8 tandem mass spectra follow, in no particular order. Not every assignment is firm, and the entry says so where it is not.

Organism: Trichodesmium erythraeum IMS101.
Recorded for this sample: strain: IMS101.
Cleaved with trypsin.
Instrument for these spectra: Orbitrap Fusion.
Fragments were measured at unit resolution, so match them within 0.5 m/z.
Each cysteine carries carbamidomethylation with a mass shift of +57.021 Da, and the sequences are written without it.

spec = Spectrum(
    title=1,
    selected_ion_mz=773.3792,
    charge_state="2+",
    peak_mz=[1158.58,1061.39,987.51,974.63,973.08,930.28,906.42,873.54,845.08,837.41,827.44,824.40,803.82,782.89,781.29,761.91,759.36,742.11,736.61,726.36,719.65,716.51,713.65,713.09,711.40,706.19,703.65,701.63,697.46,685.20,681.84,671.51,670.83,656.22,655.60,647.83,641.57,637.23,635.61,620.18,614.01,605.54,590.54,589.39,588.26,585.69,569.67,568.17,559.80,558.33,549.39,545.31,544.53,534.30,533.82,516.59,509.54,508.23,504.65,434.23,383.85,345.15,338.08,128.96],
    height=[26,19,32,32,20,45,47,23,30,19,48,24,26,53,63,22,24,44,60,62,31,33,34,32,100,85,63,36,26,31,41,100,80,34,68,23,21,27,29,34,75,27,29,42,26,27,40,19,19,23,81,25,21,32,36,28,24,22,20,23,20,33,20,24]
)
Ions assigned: none made
Match: not identified
Neutral mass: 1544.744 Da

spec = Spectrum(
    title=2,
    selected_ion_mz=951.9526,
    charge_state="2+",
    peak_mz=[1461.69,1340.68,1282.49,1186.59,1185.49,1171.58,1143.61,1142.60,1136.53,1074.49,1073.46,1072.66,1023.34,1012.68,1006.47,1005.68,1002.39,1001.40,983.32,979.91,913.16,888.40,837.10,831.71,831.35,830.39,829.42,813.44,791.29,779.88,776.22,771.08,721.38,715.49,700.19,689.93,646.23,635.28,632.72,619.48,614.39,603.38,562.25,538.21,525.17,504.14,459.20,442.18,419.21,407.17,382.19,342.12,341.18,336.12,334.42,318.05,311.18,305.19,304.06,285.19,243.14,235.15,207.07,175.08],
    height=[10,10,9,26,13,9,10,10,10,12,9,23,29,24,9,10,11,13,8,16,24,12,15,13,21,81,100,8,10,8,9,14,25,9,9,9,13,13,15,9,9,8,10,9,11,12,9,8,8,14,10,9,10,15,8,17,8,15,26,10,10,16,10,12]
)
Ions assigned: none made
Match: none found
Neutral mass: 1901.891 Da

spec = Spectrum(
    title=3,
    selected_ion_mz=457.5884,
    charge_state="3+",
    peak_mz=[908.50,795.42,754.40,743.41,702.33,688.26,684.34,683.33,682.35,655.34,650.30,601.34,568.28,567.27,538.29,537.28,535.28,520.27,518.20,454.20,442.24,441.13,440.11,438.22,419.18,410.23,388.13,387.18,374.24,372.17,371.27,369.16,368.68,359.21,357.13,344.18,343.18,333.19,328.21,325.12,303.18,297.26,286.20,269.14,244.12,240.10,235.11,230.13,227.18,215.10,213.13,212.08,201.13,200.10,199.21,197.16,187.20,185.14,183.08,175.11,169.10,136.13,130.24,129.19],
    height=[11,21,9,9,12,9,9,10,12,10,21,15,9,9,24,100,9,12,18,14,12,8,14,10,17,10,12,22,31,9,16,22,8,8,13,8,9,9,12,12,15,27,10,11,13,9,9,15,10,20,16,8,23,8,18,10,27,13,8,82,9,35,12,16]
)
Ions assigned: none made
Match: no confident match
Neutral mass: 1369.743 Da

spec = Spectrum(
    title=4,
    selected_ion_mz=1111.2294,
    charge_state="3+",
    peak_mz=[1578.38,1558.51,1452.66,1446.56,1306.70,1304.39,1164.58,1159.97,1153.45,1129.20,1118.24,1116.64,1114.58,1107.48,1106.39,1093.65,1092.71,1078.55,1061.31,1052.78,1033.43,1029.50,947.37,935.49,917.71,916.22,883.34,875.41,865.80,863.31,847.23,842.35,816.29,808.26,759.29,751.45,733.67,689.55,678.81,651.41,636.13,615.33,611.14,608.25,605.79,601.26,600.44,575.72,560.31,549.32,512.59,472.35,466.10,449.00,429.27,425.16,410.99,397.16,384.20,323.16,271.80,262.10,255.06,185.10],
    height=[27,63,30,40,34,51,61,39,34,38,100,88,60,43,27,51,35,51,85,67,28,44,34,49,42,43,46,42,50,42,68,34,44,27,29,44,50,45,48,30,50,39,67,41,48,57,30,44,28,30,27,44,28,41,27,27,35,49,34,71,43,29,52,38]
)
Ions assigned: none made
Match: no confident match
Neutral mass: 3330.666 Da

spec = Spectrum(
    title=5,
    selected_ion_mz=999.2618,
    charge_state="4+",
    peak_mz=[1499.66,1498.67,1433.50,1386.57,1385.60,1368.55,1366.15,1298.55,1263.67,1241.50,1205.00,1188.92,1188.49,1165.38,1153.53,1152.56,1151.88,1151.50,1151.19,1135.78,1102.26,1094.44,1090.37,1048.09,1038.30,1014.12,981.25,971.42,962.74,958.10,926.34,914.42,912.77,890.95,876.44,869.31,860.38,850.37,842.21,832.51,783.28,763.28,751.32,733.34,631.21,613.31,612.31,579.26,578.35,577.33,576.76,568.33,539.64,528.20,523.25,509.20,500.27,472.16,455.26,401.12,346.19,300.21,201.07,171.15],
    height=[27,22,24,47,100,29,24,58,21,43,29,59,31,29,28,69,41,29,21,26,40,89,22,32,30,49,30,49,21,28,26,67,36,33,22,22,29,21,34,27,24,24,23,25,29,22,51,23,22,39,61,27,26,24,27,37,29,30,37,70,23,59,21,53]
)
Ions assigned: none made
Match: no reliable match
Neutral mass: 3993.018 Da

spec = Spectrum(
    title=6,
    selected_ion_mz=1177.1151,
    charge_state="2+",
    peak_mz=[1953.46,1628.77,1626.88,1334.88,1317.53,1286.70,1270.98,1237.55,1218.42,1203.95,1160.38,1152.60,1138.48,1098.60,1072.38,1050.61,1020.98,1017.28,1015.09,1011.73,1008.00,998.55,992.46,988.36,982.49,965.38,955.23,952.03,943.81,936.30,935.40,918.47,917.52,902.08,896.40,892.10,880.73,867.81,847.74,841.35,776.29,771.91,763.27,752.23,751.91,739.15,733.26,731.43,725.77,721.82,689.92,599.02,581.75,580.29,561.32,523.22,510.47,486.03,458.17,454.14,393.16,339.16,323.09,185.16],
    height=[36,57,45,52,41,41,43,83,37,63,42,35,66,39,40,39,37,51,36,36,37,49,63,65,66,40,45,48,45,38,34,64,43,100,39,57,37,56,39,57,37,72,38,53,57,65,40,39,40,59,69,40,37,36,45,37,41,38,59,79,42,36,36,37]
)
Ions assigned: none made
Match: no reliable match
Neutral mass: 2352.216 Da

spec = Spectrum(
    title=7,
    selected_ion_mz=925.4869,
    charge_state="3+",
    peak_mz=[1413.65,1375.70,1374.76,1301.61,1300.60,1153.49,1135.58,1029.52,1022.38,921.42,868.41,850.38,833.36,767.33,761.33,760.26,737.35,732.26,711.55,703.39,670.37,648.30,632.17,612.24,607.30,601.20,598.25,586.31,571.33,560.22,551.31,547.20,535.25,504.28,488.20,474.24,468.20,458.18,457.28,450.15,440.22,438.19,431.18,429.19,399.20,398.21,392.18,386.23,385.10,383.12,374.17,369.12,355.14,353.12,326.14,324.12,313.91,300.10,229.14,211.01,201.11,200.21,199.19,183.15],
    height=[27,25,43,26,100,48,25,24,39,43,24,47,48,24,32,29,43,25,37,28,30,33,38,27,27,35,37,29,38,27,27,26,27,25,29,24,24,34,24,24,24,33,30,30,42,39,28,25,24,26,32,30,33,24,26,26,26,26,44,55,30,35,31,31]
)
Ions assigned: none made
Match: unknown
Neutral mass: 2773.439 Da

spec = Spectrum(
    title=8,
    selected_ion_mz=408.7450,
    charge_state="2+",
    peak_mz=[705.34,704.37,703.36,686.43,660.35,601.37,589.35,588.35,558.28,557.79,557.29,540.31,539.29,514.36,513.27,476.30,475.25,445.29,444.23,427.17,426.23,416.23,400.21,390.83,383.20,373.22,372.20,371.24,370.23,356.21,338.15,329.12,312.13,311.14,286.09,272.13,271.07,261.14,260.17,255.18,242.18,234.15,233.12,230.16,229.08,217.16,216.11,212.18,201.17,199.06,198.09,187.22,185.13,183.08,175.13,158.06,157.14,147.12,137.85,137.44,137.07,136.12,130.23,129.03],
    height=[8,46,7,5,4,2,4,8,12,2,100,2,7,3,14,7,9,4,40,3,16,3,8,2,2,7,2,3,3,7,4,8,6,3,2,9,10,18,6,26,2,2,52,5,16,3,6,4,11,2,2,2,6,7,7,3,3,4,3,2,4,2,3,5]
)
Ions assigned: 147.12 y1+ +K | 260.17 y2+ +I | 373.22 y3+ +L | 601.37 y5+ +ID | 216.11 b2+ +SQ | 329.12 b3+ +I | 444.23 b4+ +D | 557.29 b5+ +L | 129.03 y1-H2O+ | 242.18 y2-H2O+ | 198.09 b2-H2O+ | 199.06 b2-NH3+ | 311.14 b3-H2O+ | 312.13 b3-NH3+ | 426.23 b4-H2O+ | 539.29 b5-H2O+ | 445.29 b4+ 13C
Match: SQIDLIK, leaning, 65%
Neutral mass: 815.475 Da